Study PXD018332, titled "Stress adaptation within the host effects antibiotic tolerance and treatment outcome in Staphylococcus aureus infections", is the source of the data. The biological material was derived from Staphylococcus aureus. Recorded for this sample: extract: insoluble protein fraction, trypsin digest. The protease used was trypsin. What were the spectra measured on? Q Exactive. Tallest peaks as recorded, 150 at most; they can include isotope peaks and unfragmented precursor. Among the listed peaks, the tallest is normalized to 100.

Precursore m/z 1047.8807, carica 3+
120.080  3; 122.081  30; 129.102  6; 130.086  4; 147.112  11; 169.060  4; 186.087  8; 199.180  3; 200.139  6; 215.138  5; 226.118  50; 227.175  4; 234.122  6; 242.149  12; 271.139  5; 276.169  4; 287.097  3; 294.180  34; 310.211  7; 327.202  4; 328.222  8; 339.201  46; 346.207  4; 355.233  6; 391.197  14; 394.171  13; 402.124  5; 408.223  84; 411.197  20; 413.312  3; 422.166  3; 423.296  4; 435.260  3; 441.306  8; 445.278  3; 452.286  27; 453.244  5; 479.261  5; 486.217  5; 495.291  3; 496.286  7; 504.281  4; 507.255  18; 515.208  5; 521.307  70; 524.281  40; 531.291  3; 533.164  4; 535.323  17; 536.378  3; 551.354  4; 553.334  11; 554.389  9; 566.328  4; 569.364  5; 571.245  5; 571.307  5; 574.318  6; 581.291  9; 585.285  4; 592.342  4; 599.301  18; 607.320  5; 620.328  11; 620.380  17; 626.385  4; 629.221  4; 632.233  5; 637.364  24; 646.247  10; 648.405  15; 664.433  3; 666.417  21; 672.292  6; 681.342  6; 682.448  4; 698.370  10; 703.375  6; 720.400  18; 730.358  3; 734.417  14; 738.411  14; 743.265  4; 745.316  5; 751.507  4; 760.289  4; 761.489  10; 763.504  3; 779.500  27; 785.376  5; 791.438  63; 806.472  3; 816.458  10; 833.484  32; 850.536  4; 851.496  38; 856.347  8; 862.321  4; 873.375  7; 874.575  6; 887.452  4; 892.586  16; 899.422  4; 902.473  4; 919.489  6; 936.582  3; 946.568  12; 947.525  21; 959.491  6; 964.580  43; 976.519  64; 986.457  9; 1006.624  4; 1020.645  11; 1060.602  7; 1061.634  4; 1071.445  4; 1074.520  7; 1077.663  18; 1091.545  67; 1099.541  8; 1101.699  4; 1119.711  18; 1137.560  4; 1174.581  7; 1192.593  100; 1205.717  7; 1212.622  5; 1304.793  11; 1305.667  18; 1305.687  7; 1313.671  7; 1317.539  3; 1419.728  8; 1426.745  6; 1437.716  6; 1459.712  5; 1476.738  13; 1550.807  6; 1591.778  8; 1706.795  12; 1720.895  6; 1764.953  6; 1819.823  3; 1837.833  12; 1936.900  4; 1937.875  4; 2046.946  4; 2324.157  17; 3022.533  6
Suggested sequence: ANPQILTLLLQVMDDGNLTDGQGNVINFK - very high
Modified residues: none
Molecular formula: C137H225N37O45S
Precursor mass error: +0.8 ppm
Intensity explained: 68%
Precursor neutral mass: 3140.620 Da
Order taken from the database: A1-N2, P3-Q4
Peak labels: 120.080 [imm(F)] | 129.102 [y_1-H2O] | 130.086 [y_1-NH3] | 147.112 [y_1] | 169.060 [b_2-NH3] | 186.087 [b_2] | 199.180 [int(IL-CO)] | 215.138 [int(LT)] | 226.118 [int(PQ)] | 227.175 [int(IL)] | 242.149 [int(QI)] | 271.139 [int(GNV)] | 276.169 [y_2-H2O] | 287.097 [int(DGN)] | 294.180 [y_2] | 310.211 [int(ILT-H2O)] | 327.202 [int(NVI)] | 328.222 [int(ILT)] | 339.201 [int(PQI)] | 355.233 [int(QIL)] | 391.197 [y_3-NH3] | 394.171 [b_4-NH3] | 402.124 [int(DDGN)] | 408.223 [y_3] | 411.197 [b_4] | 441.306 [int(ILTL)] | 452.286 [int(PQIL)] | 453.244 [int(NPQI)] | 496.286 [a_5] | 504.281 [y_4-NH3] | 507.255 [b_5-NH3] | 521.307 [y_4] | 524.281 [b_5] | 553.334 [int(PQILT)] | 620.380 [y_5] | 637.364 [b_6] | 666.417 [int(PQILTL)] | 720.400 [b_7-H2O] | 730.358 [y_14-NH3++] | 734.417 [y_6] | 738.411 [b_7] | 791.438 [y_7] | 833.484 [b_8-H2O] | 851.496 [b_8] | 902.473 [y_8-NH3] | 919.489 [y_8] | 936.582 [a_9] | 946.568 [b_9-H2O] | 959.491 [y_9-NH3] | 964.580 [b_9] | 976.519 [y_9] | 1074.520 [y_10-NH3] | 1077.663 [b_10] | 1091.545 [y_10] | 1137.560 [y_21-NH3++] | 1174.581 [y_11-H2O] | 1192.593 [y_11] | 1205.717 [b_11] | 1304.793 [b_12] | 1305.687 [y_12] | 1419.728 [y_13] | 1459.712 [y_14-NH3] | 1476.738 [y_14] | 1591.778 [y_15] | 1706.795 [y_16] | 1819.823 [y_17-H2O] | 1837.833 [y_17] | 1936.900 [y_18] | 2046.946 [y_19-H2O]